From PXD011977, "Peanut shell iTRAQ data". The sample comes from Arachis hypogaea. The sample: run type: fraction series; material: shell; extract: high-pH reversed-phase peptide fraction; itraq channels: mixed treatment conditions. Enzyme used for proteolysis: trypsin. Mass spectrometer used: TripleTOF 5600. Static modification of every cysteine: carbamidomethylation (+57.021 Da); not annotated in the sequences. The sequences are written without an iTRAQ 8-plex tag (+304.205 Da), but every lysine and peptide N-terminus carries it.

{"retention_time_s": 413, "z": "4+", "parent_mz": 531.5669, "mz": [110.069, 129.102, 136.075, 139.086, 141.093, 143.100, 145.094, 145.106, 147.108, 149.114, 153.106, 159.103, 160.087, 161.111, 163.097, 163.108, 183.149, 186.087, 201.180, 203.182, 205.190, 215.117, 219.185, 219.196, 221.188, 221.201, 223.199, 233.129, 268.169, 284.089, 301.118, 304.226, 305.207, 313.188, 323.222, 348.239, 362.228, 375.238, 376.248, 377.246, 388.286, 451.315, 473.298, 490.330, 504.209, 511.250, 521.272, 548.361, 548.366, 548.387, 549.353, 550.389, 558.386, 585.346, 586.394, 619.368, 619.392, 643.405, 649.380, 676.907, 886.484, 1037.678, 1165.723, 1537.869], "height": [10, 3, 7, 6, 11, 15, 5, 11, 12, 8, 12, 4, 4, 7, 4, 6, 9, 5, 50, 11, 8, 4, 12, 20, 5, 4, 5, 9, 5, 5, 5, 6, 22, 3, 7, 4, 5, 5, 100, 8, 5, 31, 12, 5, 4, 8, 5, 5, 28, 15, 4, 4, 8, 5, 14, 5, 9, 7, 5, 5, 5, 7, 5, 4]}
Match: APLGQDAEGKPK
Confidence: 99%
Other contenders: -
PTMs: only the fixed ones | Formula: C73[13C]21H159N24[15N]3O27 | Precursor mass error: -6.1 ppm | Share of listed intensity explained: 38% | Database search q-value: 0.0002 | Protein: NADH-cytochrome b5 reductase (Ahy_B10g100658, A0A444WXE2) | Organism: Arachis hypogaea | Residues the ladder does not order: A7-E8, G9-K10
Fragment ions:
m/z 451.315: y1
m/z 548.366: y2
m/z 1037.678: y4
m/z 619.392: y6²⁺
m/z 676.907: y7²⁺
m/z 1537.869: y9
m/z 376.248: b1
m/z 473.298: b2
m/z 586.394: b3
m/z 643.405: b4
m/z 886.484: b6
m/z 558.386: a3
m/z 511.250: internal PLGQD
m/z 619.368: internal EGK